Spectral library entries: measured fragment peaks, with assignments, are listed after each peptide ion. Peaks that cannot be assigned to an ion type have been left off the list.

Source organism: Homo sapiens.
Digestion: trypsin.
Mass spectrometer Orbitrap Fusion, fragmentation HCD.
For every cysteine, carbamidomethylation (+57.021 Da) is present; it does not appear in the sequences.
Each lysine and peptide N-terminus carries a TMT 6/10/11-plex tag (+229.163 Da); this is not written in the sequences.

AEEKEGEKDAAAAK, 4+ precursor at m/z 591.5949
230.170 100% (cleaved tag); 301.208 11% (b1); 376.275 22% (y1); 430.250 12% (b2); 447.314 19% (y2)
458.777 8% (b4++); 518.350 25% (y3); 523.298 11% (b5++); 559.295 10% (b3); 566.857 11% (y7++)
568.651 79% (b9+++); 587.091 11% (prec-H2O++++); 587.344 8% (prec-NH3++++); 589.387 26% (y4); 616.016 15% (b11+++)
616.334 18% (b7++); 639.691 12% (b12+++); 645.374 6% (y12+++); 659.891 16% (y9++); 660.422 53% (y5)
663.367 11% (b13+++); 852.472 11% (b9++)
Probability correct: 99%